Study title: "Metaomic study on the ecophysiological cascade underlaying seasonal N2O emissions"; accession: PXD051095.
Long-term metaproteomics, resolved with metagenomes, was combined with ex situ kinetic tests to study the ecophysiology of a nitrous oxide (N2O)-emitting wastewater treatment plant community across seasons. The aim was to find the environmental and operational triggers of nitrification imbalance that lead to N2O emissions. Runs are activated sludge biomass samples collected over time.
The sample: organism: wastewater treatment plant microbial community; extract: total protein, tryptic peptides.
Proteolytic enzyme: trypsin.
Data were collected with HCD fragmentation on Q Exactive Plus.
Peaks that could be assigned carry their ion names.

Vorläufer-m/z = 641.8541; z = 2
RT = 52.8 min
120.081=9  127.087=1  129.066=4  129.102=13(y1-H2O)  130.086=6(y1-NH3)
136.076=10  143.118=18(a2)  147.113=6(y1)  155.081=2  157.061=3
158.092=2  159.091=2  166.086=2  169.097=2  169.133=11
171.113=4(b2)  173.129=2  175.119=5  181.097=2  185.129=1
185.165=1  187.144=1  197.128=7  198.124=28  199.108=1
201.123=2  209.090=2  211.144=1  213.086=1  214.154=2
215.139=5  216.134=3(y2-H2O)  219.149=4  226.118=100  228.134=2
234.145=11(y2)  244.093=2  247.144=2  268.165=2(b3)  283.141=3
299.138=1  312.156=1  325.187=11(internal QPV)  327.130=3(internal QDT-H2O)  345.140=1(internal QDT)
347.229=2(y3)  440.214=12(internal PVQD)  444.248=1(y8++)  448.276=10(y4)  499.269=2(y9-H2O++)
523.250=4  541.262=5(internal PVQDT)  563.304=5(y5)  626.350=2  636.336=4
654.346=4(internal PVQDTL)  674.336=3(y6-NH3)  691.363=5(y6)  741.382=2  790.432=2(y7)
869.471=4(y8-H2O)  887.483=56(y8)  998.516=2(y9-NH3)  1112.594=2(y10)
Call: GLPQPVQDTLSK
Probability: 99%
PTMs: none
Elemental formula: C56H95N15O19
Calculated mass: 1281.6929 Da
Precursor error: +0.6 ppm
Source protein: 3-alpha-(Or 20-beta)-hydroxysteroid dehydrogenase (fabG3, A0A080LSU5)
Precursor neutral mass: 1281.694 Da